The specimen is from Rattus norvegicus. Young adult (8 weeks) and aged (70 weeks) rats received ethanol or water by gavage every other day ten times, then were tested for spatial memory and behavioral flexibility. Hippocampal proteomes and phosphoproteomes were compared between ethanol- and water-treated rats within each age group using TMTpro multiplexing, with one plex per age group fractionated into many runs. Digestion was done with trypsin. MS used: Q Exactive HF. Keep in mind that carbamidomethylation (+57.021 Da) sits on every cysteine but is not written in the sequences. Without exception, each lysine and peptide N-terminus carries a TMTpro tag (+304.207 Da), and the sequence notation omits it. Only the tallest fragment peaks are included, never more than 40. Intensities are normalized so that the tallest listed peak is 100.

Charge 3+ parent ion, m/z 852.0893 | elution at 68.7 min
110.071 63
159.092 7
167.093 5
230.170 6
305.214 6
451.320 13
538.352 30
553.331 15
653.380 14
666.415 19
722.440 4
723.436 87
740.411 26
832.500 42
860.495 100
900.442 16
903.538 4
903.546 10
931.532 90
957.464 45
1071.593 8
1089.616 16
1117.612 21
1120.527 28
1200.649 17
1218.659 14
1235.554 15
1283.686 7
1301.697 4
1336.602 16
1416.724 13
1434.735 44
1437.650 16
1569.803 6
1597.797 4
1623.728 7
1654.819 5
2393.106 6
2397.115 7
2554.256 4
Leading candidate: FTIGHAWTTDYGCSDSK (confidence 0.99)
Theoretical neutral mass: 2553.2455 Da; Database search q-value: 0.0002; Order taken from the database: F1-T2
Marked peaks: [(451.320, "y(1)"), (538.352, "y(2)"), (653.380, "y(3)"), (740.411, "y(4)"), (900.442, "y(5)"), (957.464, "y(6)"), (1120.527, "y(7)"), (1235.554, "y(8)"), (1336.602, "y(9)"), (1437.650, "y(10)"), (1623.728, "y(11)"), (553.331, "b(2)"), (666.415, "b(3)"), (723.436, "b(4)"), (860.495, "b(5)"), (931.532, "b(6)"), (1117.612, "b(7)"), (1218.659, "b(8)"), (1434.735, "b(10)"), (1597.797, "b(11)"), (1654.819, "b(12)"), (1200.649, "b(8)-18"), (1301.697, "b(9)-18"), (1416.724, "b(10)-18"), (832.500, "a(5)"), (903.538, "a(6)"), (1089.616, "a(7)"), (1569.803, "a(11)"), (2554.256, "precursor"), (110.071, "imm(H)"), (159.092, "imm(W)"), (305.214, "tag ion")]